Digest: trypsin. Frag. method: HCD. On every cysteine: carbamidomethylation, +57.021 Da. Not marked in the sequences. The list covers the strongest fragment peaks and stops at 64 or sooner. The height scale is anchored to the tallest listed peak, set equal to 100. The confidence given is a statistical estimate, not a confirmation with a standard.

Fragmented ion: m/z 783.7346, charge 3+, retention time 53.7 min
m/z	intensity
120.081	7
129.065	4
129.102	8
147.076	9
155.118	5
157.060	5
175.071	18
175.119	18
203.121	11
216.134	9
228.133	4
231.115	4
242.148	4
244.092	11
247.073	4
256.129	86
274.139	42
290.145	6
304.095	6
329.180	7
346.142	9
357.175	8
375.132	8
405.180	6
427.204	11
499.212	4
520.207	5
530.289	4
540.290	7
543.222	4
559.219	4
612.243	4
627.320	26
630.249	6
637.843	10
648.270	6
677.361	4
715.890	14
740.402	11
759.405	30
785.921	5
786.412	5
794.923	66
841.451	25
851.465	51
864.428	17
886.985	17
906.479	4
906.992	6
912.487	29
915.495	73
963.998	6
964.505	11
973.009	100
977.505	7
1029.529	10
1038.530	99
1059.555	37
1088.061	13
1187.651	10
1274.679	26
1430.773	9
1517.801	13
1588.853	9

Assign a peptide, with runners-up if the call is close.
#1 SSVMDGAIASGVSKFATLSLHDR, probability 0.99

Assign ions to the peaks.
| m/z | ion |
|---|---|
| 120.081 | Imm-F |
| 129.065 | internal GA |
| 147.076 | a2 |
| 157.060 | b2-H2O |
| 175.071 | b2 |
| 175.119 | y1 |
| 203.121 | internal VM-CO |
| 216.134 | internal SK |
| 231.115 | internal VM |
| 242.148 | internal GAI |
| 244.092 | internal DGA |
| 247.073 | internal MD |
| 256.129 | b3-H2O |
| 274.139 | b3 |
| 290.145 | y2 |
| 304.095 | internal MDG |
| 329.180 | internal IASG |
| 346.142 | internal VMD |
| 357.175 | internal DGAI |
| 375.132 | internal MDGA |
| 405.180 | b4 |
| 427.204 | y3 |
| 520.207 | b5 |
| 540.290 | y4 |
| 559.219 | b6-H2O |
| 627.320 | y5 |
| 630.249 | b7-H2O |
| 637.843 | y11 2+ |
| 648.270 | b7 |
| 715.890 | y13 2+ |
| 740.402 | y6 |
| 759.405 | y14 2+ |
| 785.921 | y15-H2O 2+ |
| 786.412 | y15-NH3 2+ |
| 794.923 | y15 2+ |
| 841.451 | y7 |
| 851.465 | y16 2+ |
| 886.985 | y17 2+ |
| 912.487 | y8 |
| 915.495 | y18 2+ |
| 963.998 | y19-H2O 2+ |
| 964.505 | y19-H2O 2+ isotope |
| 973.009 | y19 2+ |
| 1029.529 | y20-H2O 2+ |
| 1038.530 | y20 2+ |
| 1059.555 | y9 |
| 1187.651 | y10 |
| 1274.679 | y11 |
| 1430.773 | y13 |
| 1517.801 | y14 |
| 1588.853 | y15 |

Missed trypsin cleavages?
After K14; 1 in total.

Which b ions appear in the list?
b2, b3, b4, b5 and b7.

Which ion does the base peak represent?
That's y19 2+ at m/z 973.009, in other words the last 19 residues (DGAIASGVSKFATLSLHDR), charge 2+.

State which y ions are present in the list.
y1, y2, y3, y4, y5, y6, y7, y8, y9, y10, y11, y13, y14, y15, y16, y17, y18, y19 and y20.